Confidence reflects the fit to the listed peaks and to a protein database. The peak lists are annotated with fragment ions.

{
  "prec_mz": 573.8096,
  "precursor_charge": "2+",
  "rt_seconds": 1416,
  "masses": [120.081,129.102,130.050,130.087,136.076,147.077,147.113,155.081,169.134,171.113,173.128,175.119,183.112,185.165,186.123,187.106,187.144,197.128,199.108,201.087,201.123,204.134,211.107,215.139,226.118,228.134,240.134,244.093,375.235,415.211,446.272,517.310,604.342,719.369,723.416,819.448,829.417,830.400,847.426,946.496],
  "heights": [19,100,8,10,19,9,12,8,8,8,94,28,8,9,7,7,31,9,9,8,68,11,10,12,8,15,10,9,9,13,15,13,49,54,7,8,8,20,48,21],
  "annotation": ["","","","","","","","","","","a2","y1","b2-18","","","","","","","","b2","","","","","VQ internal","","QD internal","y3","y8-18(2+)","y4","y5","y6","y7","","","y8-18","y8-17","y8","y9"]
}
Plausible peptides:
  SLVQDSAASLR [firm]
Formula: C47H83N15O18 | Calculated monoisotopic mass: 1145.6041 Da | Precursor error: +0.5 ppm | Matched intensity: 57% | Bond coverage: 8 of 10 | Precursor neutral mass: 1145.605 Da | Cleavage: one end was not made by the enzyme | Residues whose order the peaks leave open: S1-L2, S9-L10

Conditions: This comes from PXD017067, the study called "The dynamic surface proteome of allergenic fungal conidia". Experimental condition: organism: Alternaria alternata; material: resting conidia. Proteolytic enzyme: trypsin. Acquired on Q Exactive.